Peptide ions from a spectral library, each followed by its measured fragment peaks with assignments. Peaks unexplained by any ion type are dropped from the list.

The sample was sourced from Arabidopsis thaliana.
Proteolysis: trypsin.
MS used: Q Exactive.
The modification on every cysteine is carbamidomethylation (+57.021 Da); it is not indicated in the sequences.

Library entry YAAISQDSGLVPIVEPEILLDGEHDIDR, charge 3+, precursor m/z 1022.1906
403.229(3) [y3]
518.263(2) [y4]
655.315(4) [y5]
761.388(7) [y13^2]
816.900(3) [y14-18^2]
841.381(15) [y7]
875.429(3) [y15^2]
893.402(2) [b9]
956.411(9) [y8]
980.509(30) [y17^2]
1006.490(4) [b10]
1030.041(6) [y18^2]
1069.491(9) [y9]
1087.535(1) [b11-18]
1105.552(8) [b11]
1182.580(14) [y10]
1295.662(5) [y11]
1424.686(4) [y12]
1503.756(5) [y13-18]
1521.757(79) [y13]
1632.776(6) [y14-18]
1650.807(24) [y14]
1749.879(19) [y15]
1960.006(100) [y17]
P(correct): 99%